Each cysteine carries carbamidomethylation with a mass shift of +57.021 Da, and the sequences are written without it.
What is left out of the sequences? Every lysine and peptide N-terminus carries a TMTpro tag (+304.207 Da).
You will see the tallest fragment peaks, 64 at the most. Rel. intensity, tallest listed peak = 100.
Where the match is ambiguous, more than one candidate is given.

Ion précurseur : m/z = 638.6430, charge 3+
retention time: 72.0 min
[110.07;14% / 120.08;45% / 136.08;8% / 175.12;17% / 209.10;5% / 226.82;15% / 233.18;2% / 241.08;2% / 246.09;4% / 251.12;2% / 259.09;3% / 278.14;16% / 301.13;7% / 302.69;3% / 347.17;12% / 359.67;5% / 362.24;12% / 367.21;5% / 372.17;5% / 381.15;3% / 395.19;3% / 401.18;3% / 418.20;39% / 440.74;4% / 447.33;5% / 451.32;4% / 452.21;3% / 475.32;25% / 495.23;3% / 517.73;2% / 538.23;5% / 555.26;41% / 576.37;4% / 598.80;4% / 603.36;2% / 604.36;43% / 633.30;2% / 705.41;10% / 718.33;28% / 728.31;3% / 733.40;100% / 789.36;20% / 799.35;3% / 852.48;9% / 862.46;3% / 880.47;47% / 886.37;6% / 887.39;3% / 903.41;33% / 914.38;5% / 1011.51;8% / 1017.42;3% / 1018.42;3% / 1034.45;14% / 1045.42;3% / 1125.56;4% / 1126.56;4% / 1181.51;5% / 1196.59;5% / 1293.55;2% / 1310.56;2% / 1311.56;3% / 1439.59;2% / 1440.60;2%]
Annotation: y1 +R = 175.12, y3 +GD = 347.17, y4 +A = 418.20, y5 +H = 555.26, y5²⁺ = 278.14, y6 +Y = 718.33, y6²⁺ = 359.67, y7 +A = 789.36, y7²⁺ = 395.19, y8 +N = 903.41, y8²⁺ = 452.21, y9 +M = 1034.45, y9²⁺ = 517.73, y10 +F = 1181.51, y11 +E = 1310.56, y12 +E = 1439.59, b1 +G = 362.24, b2 +L = 475.32, b3 +E = 604.36, b4 +E = 733.40, b5 +F = 880.47, b6 +M = 1011.51, b7 +N = 1125.56, b8 +A = 1196.59, y4-NH3 = 401.18, y5-NH3 = 538.23, y9-NH3 = 1017.42, b5-H2O = 862.46, a2 = 447.33, a3 = 576.37, a4 = 705.41, a5 = 852.48, int HA = 209.10, int EE-H2O = 241.08, int MN = 246.09, int EE = 259.09, int YH = 301.13, int AYH = 372.17, int HAGD = 381.15, Imm-H = 110.07, Imm-F = 120.08, Imm-Y = 136.08, y9-NH3+i = 1018.42, b7+i = 1126.56, y11+i = 1311.56, y12+i = 1440.60
Top hit: GLEEFMNAYHAGDR
Match probability: 0.99
PTMs: only the fixed ones
Calculated mass: 1912.9062 Da
Matched intensity: 90%
Bond coverage: 12 of 13
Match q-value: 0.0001
Protein: Recombinase (Bd2271, Q6MKV6)
Location: 231-244
Organism: Bdellovibrio bacteriovorus
Residues the ladder does not order: G12-D13

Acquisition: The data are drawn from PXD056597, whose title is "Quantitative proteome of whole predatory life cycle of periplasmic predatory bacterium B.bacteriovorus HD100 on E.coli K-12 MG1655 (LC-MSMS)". Material from Bdellovibrio bacteriovorus HD100 was analysed. Sample details: strain: HD100 and K-12 MG1655; material: cell pellet; genotype: wild type; medium: Ca/HEPES buffer. Peptides were generated by digestion with trypsin. Note that the instrument was Orbitrap Fusion Lumos.